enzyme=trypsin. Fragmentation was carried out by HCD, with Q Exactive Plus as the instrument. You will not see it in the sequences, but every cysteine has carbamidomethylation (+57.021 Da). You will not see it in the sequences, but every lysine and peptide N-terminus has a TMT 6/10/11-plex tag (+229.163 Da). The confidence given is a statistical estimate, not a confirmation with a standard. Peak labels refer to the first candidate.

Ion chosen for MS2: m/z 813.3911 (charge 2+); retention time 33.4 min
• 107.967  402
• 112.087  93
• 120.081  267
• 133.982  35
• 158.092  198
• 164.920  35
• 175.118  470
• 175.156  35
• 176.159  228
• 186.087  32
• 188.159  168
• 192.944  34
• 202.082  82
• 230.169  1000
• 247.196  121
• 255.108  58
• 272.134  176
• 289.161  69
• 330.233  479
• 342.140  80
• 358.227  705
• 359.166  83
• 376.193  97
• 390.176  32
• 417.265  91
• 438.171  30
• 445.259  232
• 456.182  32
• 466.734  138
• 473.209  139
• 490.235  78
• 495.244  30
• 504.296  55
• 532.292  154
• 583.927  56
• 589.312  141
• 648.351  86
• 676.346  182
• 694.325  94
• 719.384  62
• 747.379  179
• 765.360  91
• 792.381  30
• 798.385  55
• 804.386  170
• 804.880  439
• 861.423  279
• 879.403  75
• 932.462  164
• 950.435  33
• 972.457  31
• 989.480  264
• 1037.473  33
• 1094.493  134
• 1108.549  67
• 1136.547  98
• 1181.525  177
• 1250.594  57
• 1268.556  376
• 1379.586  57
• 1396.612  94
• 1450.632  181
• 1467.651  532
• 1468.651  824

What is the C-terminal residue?
Arginine (R).

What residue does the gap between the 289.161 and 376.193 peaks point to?
Between the peaks lies a gap of 87.032, matching serine (S), for which the residue mass is 87.032.

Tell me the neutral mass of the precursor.
Applying (m/z − 1.00728) × 2 yields 1624.768 Da.

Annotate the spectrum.
imm(R-NH3) (112.087), imm(F) (120.081), y1-NH3+ (158.092), y1+ (175.118), internal-AN (186.087), internal-NS (202.082), intact tag (230.169), y2-NH3+ (272.134), y2+ (289.161), a1+ (330.233), b1+ (358.227), y3-NH3+ (359.166), y3+ (376.193), internal-NAGF (390.176), a2+ (417.265), b2+ (445.259), y4-NH3+ (473.209), y4+ (490.235), a3+ (504.296), b3+ (532.292), b4+ (589.312), a5+ (648.351), b5+ (676.346), y6+ (694.325), a6+ (719.384), b6+ (747.379), y7+ (765.360), precursor-H2O++ (804.386), precursor-NH3++ (804.880), b7+ (861.423), y8+ (879.403), b8+ (932.462), y9+ (950.435), b9-NH3+ (972.457), b9+ (989.480), y10+ (1037.473), y11+ (1094.493), a10+ (1108.549), b10+ (1136.547), y12+ (1181.525), b11+ (1250.594), y13+ (1268.556)

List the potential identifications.
QSSGSANAGFNSNR
Posterior probability: 99%